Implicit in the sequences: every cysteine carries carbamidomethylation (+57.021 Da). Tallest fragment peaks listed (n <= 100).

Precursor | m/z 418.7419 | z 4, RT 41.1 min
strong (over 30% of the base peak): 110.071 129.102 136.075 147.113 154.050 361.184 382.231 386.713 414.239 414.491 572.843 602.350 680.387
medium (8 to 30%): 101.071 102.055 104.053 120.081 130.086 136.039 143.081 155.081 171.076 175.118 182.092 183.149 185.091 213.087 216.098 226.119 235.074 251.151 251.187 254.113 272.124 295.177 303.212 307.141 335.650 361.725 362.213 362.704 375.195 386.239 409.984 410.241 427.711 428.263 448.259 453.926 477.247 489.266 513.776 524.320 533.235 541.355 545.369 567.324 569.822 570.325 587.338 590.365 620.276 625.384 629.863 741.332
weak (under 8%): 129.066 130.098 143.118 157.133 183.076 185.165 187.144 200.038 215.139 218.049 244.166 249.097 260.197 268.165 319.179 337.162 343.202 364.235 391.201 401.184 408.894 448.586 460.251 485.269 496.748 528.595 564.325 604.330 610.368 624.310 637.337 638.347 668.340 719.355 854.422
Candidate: QAITNPTRTVSSIKR
How sure: very high
Formula: C70H126N24O23 | Calculated mass: 1670.9428 Da | Intensity explained: 27% | Backbone bonds with an ion: 7 of 14 | Protein: Chaperone protein DnaK (dnaK, A0A6N2W131) | Observed mass: 1670.938 Da | Stretches of unproven order: Q1-I3, T7-V10, S11-I13
Peak assignments: a1+ 101.07, y1+ 175.12, b2-H2O+ 182.09, b2-NH3+ 183.08, b3-H2O+ 295.18, y2+ 303.21, y10+++ 382.23, a4+ 386.24, b4+ 414.24, parent-NH3++++ 414.49, y12+++ 453.93, y9++ 524.32, y10-NH3++ 564.33, y10++ 572.84, y5+ 590.37, y11++ 629.86, y12++ 680.39
Probably mixed in: AQHPDAVVLAHPECK, 4+, precursor 418.71. Ions: y1+ 147.11, y2+ 307.14, b3+ 337.16, y4+ 533.24, b6+ 620.28, y6+ 741.33, y7+ 854.42

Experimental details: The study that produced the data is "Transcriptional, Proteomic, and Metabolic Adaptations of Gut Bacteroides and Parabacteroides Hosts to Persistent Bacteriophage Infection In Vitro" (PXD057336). Enzyme: trypsin. Precursors were fragmented using HCD; instrument: Orbitrap Exploris 480.